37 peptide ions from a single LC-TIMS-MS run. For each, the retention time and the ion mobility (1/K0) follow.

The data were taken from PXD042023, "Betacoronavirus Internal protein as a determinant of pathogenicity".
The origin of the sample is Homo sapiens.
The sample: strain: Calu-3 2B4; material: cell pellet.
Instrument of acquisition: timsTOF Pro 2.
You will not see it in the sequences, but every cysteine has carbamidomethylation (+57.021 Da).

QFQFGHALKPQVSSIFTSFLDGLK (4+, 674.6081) RT 51.6 min; 1/K0 = 0.954
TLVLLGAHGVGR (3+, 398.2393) RT 29.8 min; 1/K0 = 0.773
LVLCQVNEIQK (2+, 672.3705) RT 30.8 min; 1/K0 = 0.969
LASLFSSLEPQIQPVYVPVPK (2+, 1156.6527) RT 52.5 min; 1/K0 = 1.310
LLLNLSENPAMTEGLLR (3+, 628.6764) RT 49.5 min; 1/K0 = 0.931
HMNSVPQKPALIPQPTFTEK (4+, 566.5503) RT 31.8 min; 1/K0 = 0.915
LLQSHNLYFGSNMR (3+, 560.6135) RT 30.8 min; 1/K0 = 0.834
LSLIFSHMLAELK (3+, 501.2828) RT 48.4 min; 1/K0 = 0.798
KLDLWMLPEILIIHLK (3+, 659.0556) RT 55.8 min; 1/K0 = 0.956
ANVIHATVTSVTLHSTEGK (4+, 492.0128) RT 25.6 min; 1/K0 = 0.835
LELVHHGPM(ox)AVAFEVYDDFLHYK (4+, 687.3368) RT 46.2 min; 1/K0 = 0.985
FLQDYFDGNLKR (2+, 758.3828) RT 36.4 min; 1/K0 = 1.054
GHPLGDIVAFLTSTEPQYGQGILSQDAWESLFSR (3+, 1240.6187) RT 58.4 min; 1/K0 = 1.149
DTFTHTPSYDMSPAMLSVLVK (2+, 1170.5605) RT 48.6 min; 1/K0 = 1.322
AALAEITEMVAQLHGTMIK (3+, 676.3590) RT 50.8 min; 1/K0 = 0.946
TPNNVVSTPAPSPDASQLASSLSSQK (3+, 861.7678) RT 38.5 min; 1/K0 = 1.075
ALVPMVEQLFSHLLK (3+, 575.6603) RT 55.5 min; 1/K0 = 0.916
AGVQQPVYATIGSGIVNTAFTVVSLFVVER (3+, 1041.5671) RT 58.6 min; 1/K0 = 1.112
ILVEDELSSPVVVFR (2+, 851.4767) RT 47.8 min; 1/K0 = 1.113
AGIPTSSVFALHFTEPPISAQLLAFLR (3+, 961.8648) RT 56.6 min; 1/K0 = 1.063
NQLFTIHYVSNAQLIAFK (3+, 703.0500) RT 45.3 min; 1/K0 = 0.978
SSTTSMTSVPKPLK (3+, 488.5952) RT 21.4 min; 1/K0 = 0.825
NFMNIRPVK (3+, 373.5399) RT 24.9 min; 1/K0 = 0.732
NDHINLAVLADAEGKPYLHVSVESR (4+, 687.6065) RT 40.0 min; 1/K0 = 0.913
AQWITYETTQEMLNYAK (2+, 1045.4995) RT 46.1 min; 1/K0 = 1.299
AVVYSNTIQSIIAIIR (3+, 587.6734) RT 53.7 min; 1/K0 = 0.863
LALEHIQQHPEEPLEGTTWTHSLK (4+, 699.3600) RT 35.2 min; 1/K0 = 1.010
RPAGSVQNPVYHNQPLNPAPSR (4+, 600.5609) RT 21.3 min; 1/K0 = 0.878
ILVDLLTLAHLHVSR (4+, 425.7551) RT 46.5 min; 1/K0 = 0.793
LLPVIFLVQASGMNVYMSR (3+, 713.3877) RT 56.8 min; 1/K0 = 0.999
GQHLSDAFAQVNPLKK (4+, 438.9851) RT 31.6 min; 1/K0 = 0.770
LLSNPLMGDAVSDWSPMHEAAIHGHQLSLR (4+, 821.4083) RT 43.9 min; 1/K0 = 1.047
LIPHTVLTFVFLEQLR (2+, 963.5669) RT 52.2 min; 1/K0 = 1.210
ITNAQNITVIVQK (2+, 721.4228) RT 31.0 min; 1/K0 = 1.005
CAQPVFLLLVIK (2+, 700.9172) RT 53.0 min; 1/K0 = 1.007
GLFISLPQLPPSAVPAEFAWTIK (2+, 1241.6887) RT 56.9 min; 1/K0 = 1.363
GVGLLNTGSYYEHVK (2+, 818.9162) RT 32.3 min; 1/K0 = 1.126